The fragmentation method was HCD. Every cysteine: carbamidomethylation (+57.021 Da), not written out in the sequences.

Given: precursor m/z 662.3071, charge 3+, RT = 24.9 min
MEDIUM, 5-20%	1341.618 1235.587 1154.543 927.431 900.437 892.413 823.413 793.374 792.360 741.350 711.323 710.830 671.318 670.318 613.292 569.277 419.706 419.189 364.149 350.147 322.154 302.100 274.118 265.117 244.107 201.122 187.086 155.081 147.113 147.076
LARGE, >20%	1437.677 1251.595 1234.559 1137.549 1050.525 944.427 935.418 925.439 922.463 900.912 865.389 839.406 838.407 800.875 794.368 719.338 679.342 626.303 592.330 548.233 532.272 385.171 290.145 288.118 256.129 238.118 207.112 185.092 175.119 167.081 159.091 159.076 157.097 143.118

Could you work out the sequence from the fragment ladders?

The precursor at m/z 662.3071, charge 3+, has a neutral mass of 1983.899 Da.

With water plus a proton (19.018) as the starting point, the y ladder from the C-terminus reads:
y1 175.119: +156.101 = R
y2 290.145: +115.026 = D
y3 419.189: +129.044 = E
y4 532.272: +113.083 = L/I
y5 679.342: +147.070 = F
y6 794.368: +115.026 = D
y7 922.463: +128.095 = K
y8 1050.525: +128.062 = Q
y9 1137.549: +87.024 = S
y10 1251.595: +114.046 = N
y11 1437.677: +186.082 = W
From the last y ion to the whole peptide (MH+): 547.23 = an open gap

Series: b; read from: N-terminus; start: a proton (1.007):
b2 185.092: +184.085 = a gap, perhaps P + S
b3 256.129: +71.037 = A
b4 385.171: +129.042 = E
b5 548.233: +163.062 = Y

These singly charged ions give only part of the sequence: <184.085>AEYWNSQKDFLEDR. L stands for leucine or isoleucine, which have the same mass.

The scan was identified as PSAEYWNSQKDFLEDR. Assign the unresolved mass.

The gap of 184.085 is PS, calculated 184.085.
The peptide's calculated mass is 1983.896 Da.

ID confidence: 0.99
Peak assignments: 157.097 = a2, 159.076 = internal SA, 159.091 = immonium W, 167.081 = b2-H2O, 175.119 = y1, 185.092 = b2, 238.118 = b3-H2O, 256.129 = b3, 288.118 = internal SAE, 290.145 = y2, 322.154 = internal YW-CO, 350.147 = internal YW, 364.149 = internal AEY, 385.171 = b4, 419.189 = y3, 532.272 = y4, 548.233 = b5, 569.277 = y9++, 626.303 = y10++, 679.342 = y5, 710.830 = y11-NH3++, 719.338 = y11++, 792.360 = y12-NH3++, 794.368 = y6, 800.875 = y12++, 865.389 = y13++, 900.912 = y14++, 922.463 = y7, 935.418 = y15-H2O++, 944.427 = y15++, 1050.525 = y8, 1137.549 = y9, 1234.559 = y10-NH3, 1251.595 = y10, 1437.677 = y11